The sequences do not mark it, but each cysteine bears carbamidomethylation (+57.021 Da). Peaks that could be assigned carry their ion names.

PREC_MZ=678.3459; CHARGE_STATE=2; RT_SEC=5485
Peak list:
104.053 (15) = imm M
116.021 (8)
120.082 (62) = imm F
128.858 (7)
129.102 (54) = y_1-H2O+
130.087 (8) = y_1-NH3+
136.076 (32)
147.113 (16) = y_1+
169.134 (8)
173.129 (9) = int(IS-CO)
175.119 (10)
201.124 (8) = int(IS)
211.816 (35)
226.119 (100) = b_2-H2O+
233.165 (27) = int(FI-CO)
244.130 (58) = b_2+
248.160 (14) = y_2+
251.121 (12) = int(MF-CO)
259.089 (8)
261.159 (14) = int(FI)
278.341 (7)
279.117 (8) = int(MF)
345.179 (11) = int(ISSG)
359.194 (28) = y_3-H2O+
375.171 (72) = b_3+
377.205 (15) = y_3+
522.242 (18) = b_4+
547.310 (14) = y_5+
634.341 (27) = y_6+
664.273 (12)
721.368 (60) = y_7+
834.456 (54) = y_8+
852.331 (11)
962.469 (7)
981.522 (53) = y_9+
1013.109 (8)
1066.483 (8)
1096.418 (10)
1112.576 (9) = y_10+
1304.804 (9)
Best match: (carb)-SIMFISSGIETK - good, 90%
Calculated monoisotopic mass: 1354.6803 Da
Precursor error: -2.2 ppm
Share of listed intensity explained: 81%
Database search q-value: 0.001
From protein: Peptidase, M16 family (CD630_26610, Q182Z5)
Residues: 315-326
Order taken from the database: S1-I2, G8-I9

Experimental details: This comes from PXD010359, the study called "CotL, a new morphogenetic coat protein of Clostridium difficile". Organism: Clostridioides difficile 630. Protease used: trypsin. Fragment spectra were generated by HCD and measured on Q Exactive HF.